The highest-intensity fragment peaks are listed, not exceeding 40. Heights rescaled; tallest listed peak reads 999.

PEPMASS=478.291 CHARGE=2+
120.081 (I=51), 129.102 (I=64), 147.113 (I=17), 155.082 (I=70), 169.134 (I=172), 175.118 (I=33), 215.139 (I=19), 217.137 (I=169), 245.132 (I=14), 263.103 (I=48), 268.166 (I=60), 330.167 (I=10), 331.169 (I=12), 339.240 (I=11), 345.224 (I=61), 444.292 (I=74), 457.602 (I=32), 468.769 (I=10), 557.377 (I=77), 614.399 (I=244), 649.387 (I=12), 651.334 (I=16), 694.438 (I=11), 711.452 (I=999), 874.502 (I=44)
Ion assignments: 711.452 y7; 614.399 y6; 217.137 a2; 557.377 y5; 444.292 y4; 155.082 int(PG); 345.224 y3; 268.166 int(PGL); 175.118 y1; 245.132 b2
Assignment: LMPGLVGLR
Posterior probability: 0.99
Formula: C43H78N12O10S | Matched intensity: 77% | Species: Trichoplusia ni | Neutral mass: 954.567 Da | Residues the ladder does not order: L1-M2, G7-L8

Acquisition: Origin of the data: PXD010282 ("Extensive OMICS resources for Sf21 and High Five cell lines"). The study covers Spodoptera frugiperda and Trichoplusia ni. Protein cleavage by trypsin. Fragment peaks have been charge-reduced to 1+ wherever their charge could be determined.